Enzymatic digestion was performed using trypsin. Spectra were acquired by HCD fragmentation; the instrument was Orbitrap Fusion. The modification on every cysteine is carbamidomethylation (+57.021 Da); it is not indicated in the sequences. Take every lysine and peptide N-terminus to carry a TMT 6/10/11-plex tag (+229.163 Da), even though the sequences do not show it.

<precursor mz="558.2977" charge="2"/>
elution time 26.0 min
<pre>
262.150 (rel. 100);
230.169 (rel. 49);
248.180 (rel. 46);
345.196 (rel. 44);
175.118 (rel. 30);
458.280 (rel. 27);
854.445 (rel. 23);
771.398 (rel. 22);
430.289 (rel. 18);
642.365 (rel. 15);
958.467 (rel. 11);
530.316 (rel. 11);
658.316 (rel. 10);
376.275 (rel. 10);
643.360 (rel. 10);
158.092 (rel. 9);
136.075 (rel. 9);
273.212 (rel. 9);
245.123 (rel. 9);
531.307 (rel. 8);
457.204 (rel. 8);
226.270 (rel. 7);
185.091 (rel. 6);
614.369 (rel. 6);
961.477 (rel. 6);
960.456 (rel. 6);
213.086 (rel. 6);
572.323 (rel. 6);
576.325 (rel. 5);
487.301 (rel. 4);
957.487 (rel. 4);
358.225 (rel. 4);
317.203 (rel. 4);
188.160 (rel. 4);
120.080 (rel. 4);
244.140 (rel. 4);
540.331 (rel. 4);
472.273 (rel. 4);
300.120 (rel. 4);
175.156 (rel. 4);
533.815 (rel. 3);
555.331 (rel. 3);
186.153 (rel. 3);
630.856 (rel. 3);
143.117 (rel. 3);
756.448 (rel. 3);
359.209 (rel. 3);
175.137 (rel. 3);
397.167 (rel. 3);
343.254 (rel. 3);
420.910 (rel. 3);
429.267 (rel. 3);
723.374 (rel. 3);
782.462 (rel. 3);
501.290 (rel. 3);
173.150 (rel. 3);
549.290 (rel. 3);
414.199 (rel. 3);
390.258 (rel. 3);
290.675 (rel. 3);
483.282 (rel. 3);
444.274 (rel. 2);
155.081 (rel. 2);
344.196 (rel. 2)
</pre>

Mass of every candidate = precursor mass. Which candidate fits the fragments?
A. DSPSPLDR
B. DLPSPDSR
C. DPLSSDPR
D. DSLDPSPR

The peptide is DLPSPDSR (B).

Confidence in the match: high, 99%
Labelled peaks: {"y1-17": 158.092, "y1": 175.118, "internal PS": 185.091, "internal PD": 213.086, "cleaved tag": 230.169, "y2-18": 244.140, "y2-17": 245.123, "y2": 262.150, "internal SPD": 300.120, "a1": 317.203, "b1": 345.196, "a2": 430.289, "y4-17": 457.204, "b2": 458.280, "precursor-18^2+": 549.290, "b3": 555.331, "a4": 614.369, "b4": 642.365, "y6": 658.316, "y7": 771.398, "b6": 854.445}